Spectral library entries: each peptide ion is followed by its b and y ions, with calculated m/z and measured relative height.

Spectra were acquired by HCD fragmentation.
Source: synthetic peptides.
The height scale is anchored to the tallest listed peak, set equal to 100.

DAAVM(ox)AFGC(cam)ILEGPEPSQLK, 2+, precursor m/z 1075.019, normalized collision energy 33
<pre>
147.113 [36] y1,
187.071 [68] b2,
258.108 [98] b3,
260.197 [11] y2,
357.177 [36] b4,
504.212 [24] b5,
572.340 [100] y5,
575.249 [11] b6,
798.436 [20] y7,
855.457 [64] y8,
984.500 [27] y9,
1097.584 [13] y10
</pre>

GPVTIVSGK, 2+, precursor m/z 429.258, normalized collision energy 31
<pre>
147.113 [17] y1,
155.081 [100] b2,
204.134 [14] y2,
254.150 [18] b3,
291.166 [42] y3,
302.687 [1] y6++,
352.221 [1] y7++,
355.198 [9] b4,
390.235 [28] y4,
400.747 [11] y8++,
468.282 [1] b5,
503.319 [25] y5,
567.350 [1] b6,
604.366 [88] y6,
703.435 [42] y7,
800.488 [1] y8
</pre>

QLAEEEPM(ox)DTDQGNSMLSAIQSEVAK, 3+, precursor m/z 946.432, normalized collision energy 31
<pre>
147.113 [100] y1,
218.150 [45] y2,
242.150 [61] b2,
313.187 [39] b3,
317.218 [13] y3,
442.230 [23] b4,
446.261 [6] y4,
533.293 [28] y5,
571.272 [32] b5,
661.352 [47] y6,
700.315 [6] b6,
774.436 [72] y7,
839.409 [23] y16++,
845.473 [32] y8,
932.505 [42] y9,
944.403 [4] b8,
1045.589 [39] y10,
1059.430 [3] b9,
1176.629 [12] y11,
1263.661 [41] y12,
1298.573 [4] y24++,
1377.704 [17] y13
</pre>

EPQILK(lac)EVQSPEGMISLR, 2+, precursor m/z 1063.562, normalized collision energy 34
<pre>
175.119 [41] y1,
227.103 [9] b2,
288.203 [11] y2,
355.161 [20] b3,
375.235 [28] y3,
468.245 [23] b4,
488.319 [12] y4,
581.329 [17] b5,
619.360 [6] y5,
676.381 [30] y6,
781.445 [14] b6,
902.476 [83] y8,
910.488 [13] b7,
989.508 [73] y9,
1009.556 [7] b8,
1117.567 [73] y10,
1216.635 [78] y11,
1345.678 [100] y12,
1545.794 [69] y13,
1658.878 [47] y14,
1771.962 [7] y15
</pre>

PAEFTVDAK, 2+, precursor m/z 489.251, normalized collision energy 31
<pre>
147.113 [53] y1,
169.097 [100] b2,
218.150 [98] y2,
267.150 [2] y5++,
298.140 [44] b3,
333.177 [26] y3,
432.245 [13] y4,
440.724 [1] y8++,
445.208 [20] b4,
533.293 [34] y5,
546.256 [4] b5,
645.324 [5] b6,
680.361 [35] y6,
760.351 [21] b7,
809.404 [61] y7,
880.441 [89] y8
</pre>

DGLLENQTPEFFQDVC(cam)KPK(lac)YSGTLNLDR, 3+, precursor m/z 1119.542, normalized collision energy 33
<pre>
173.056 [5] b2,
175.119 [27] y1,
286.140 [54] b3,
290.146 [4] y2,
399.224 [8] b4,
403.230 [4] y3,
517.273 [5] y4,
528.266 [4] b5,
630.357 [6] y5,
668.349 [7] y11++,
732.396 [6] y12++,
788.426 [12] y7,
875.458 [15] y8,
1038.521 [18] y9,
1238.638 [9] y10,
1335.690 [100] y11,
1463.785 [12] y12
</pre>

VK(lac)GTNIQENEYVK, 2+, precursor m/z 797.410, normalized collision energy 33
<pre>
147.113 [17] y1,
246.181 [11] y2,
300.192 [52] b2,
357.213 [20] b3,
409.245 [14] y3,
455.219 [3] y7++,
458.261 [3] b4,
538.287 [7] y4,
572.304 [4] b5,
593.291 [2] b10++,
652.330 [17] y5,
685.388 [5] b6,
747.875 [4] y12++,
781.373 [23] y6,
813.446 [2] b7,
909.431 [39] y7,
1022.515 [19] y8,
1136.558 [25] y9,
1185.575 [3] b10,
1237.606 [13] y10,
1294.627 [100] y11,
1494.743 [4] y12
</pre>

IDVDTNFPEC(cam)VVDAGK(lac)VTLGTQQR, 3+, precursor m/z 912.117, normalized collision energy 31
<pre>
175.119 [47] y1,
229.118 [18] b2,
303.178 [11] y2,
443.214 [31] b4,
532.284 [18] y4,
589.305 [58] y5,
658.304 [12] b6,
702.389 [34] y6,
803.437 [100] y7,
805.373 [30] b7,
902.425 [9] b8,
902.505 [20] y8,
1039.023 [3] y18++,
1102.033 [11] b20++,
1102.621 [3] y9,
1204.082 [6] y21++,
1345.707 [2] y12,
1444.775 [8] y13
</pre>

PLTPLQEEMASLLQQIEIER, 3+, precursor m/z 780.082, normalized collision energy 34
<pre>
175.119 [40] y1,
211.144 [22] b2,
304.162 [17] y2,
312.192 [29] b3,
409.245 [2] b4,
417.246 [27] y3,
522.329 [11] b5,
546.288 [50] y4,
650.387 [17] b6,
659.372 [54] y5,
779.430 [16] b7,
787.431 [59] y6,
908.472 [39] b8,
915.489 [100] y7,
1028.573 [65] y8,
1039.513 [19] b9,
1110.550 [11] b10,
1141.658 [11] y9,
1197.582 [14] b11,
1228.690 [23] y10,
1299.727 [11] y11,
1310.666 [4] b12
</pre>

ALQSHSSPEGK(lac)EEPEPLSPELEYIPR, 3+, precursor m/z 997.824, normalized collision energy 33
<pre>
175.119 [16] y1,
272.172 [33] y2,
385.256 [10] y3,
469.222 [7] b9++,
508.774 [11] y8++,
548.319 [21] y4,
657.359 [16] y11++,
677.362 [12] y5,
790.446 [25] y6,
919.488 [7] y7,
1016.541 [100] y8,
1103.573 [55] y9,
1216.657 [16] y10,
1313.710 [76] y11,
1442.753 [5] y12,
1539.805 [42] y13,
1668.848 [6] y14
</pre>

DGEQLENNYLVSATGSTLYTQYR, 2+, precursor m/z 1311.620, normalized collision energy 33
<pre>
173.056 [2] b2,
175.119 [15] y1,
302.098 [7] b3,
338.182 [5] y2,
430.157 [14] b4,
466.241 [5] y3,
543.241 [6] b5,
567.289 [11] y4,
672.284 [5] b6,
730.352 [15] y5,
843.436 [9] y6,
900.369 [5] b8,
944.484 [8] y7,
1031.516 [9] y8,
1063.433 [11] b9,
1088.537 [22] y9,
1189.585 [33] y10,
1260.622 [25] y11,
1347.654 [100] y12,
1446.722 [44] y13,
1559.806 [33] y14,
1722.870 [14] y15,
1836.913 [7] y16,
1950.956 [6] y17
</pre>

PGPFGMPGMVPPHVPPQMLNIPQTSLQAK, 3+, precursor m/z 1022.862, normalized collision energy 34
<pre>
147.113 [22] y1,
155.081 [26] b2,
218.150 [20] y2,
346.208 [18] y3,
399.203 [9] b4,
456.224 [18] b5,
546.325 [10] y5,
587.265 [33] b6,
651.810 [12] b13++,
684.317 [27] b7,
833.453 [73] y15++,
872.379 [30] b9,
872.484 [100] y8,
971.448 [87] b10,
1099.611 [19] y10,
1302.612 [28] b13,
1401.681 [44] b14,
1665.899 [31] y15
</pre>

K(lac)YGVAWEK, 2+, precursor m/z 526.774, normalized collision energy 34
<pre>
147.113 [23] y1,
276.155 [21] y2,
364.187 [14] b2,
421.208 [20] b3,
462.235 [30] y3,
520.277 [3] b4,
533.272 [33] y4,
591.314 [5] b5,
632.340 [8] y5,
689.362 [100] y6,
777.393 [2] b6,
852.425 [52] y7
</pre>